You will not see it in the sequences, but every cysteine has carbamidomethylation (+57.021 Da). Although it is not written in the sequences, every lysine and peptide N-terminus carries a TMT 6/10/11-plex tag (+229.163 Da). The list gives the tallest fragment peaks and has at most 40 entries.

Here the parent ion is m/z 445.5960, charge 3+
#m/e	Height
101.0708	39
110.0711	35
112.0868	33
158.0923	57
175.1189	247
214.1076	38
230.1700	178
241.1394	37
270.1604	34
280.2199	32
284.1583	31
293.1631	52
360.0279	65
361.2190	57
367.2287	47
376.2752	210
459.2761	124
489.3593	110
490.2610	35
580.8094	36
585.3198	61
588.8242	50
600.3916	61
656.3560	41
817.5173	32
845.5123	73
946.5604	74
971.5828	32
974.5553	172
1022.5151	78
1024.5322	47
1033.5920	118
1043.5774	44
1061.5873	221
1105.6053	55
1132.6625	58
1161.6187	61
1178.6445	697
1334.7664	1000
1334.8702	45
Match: KEEESVR
Probability: 95%
PTMs: only the fixed ones; Mass error: +4.1 ppm; Matched intensity: 52%; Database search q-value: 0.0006; Measured neutral mass: 1333.766 Da; Residues whose order the peaks leave open: K1-E3
Ions assigned: 112.09 imm(R-NH3) | 158.09 y1-NH3 | 175.12 y1 | 230.17 intact tag | 361.22 y3 | 490.26 y4 | 817.52 a3 | 845.51 b3 | 946.56 a4 | 974.56 b4 | 1033.59 a5 | 1043.58 b5-H2O | 1061.59 b5 | 1334.77 p

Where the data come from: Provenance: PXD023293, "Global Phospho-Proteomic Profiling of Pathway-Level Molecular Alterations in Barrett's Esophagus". In terms of species, the sample is from Homo sapiens. Experimental condition: material: esophageal biopsy; multiplexed: Barrett's esophagus, paired adjacent normal and non-Barrett's control biopsies. The peptides come from proteins digested with trypsin. The instrument in this experiment was Q Exactive HF-X. Where isotope peaks gave a fragment's charge, it was converted to its singly charged m/z.